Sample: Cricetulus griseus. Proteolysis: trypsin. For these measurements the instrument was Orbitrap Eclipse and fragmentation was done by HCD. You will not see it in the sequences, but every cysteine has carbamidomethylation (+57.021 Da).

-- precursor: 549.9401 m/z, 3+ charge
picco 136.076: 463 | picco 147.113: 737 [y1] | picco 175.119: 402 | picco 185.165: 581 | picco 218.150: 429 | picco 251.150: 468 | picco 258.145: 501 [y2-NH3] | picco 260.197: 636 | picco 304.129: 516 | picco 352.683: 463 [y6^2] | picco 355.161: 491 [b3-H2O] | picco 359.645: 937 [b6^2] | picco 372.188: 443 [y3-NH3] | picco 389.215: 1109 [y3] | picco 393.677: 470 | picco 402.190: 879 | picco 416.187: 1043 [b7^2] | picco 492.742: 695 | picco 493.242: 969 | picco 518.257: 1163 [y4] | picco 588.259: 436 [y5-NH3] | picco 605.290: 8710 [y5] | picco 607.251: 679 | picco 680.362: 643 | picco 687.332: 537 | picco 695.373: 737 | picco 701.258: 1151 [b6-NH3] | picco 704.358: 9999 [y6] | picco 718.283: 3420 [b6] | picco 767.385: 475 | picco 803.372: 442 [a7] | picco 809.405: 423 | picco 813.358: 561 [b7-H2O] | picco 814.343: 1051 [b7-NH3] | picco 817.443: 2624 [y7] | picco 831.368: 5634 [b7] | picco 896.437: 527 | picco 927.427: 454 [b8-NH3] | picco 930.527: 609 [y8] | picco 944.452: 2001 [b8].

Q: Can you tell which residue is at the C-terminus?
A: Lysine [K].

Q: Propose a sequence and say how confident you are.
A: DKECGQLLVSENQK, probability 0.99